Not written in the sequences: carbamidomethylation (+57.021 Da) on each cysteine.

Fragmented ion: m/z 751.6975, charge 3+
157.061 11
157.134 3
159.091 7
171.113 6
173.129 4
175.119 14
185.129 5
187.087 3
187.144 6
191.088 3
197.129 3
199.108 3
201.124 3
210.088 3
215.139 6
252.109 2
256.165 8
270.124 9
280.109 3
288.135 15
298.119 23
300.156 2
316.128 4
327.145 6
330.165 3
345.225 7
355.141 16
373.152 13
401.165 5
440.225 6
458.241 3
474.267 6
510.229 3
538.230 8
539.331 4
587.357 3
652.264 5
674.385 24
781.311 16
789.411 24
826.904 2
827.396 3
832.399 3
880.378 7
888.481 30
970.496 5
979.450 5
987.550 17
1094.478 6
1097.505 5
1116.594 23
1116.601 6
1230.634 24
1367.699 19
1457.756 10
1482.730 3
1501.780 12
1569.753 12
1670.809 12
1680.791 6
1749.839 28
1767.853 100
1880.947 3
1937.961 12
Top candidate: EWGLPTSDHNEVVDSLEAVR - firm
Theoretical neutral mass: 2252.0709 Da
Share of listed intensity explained: 74%
Backbone bonds with an ion: 17 of 19
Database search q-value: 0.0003
Species: Streptomyces rimosus
Precursor neutral mass: 2252.071 Da
Identified fragments: 175.119 (y1) | 345.225 (y3) | 474.267 (y4) | 587.357 (y5) | 674.385 (y6) | 789.411 (y7) | 888.481 (y8) | 987.550 (y9) | 1116.594 (y10) | 1230.634 (y11) | 1367.699 (y12) | 1482.730 (y13) | 1569.753 (y14) | 1670.809 (y15) | 1767.853 (y16) | 1880.947 (y17) | 1937.961 (y18) | 316.128 (b2) | 373.152 (b3) | 826.904 (y15-H2O++) | 827.396 (y15-NH3++) | 1749.839 (y16-H2O) | 298.119 (b2-H2O) | 355.141 (b3-H2O) | 288.135 (a2) | 171.113 (GL internal) | 173.129 (SL-CO internal) | 199.108 (PT internal) | 201.124 (SL internal) | 252.109 (HN internal) | 300.156 (EAV internal) | 330.165 (SLE internal) | 401.165 (PTSD internal) | 538.230 (PTSDH internal) | 159.091 (imm. W)

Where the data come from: The analysed material came from Streptomyces rimosus subsp. rimosus. Conditions of this sample: material: cells. Cleavage enzyme: trypsin. Instrument = Q Exactive HF. Note that fragments of known charge are reported as if singly charged.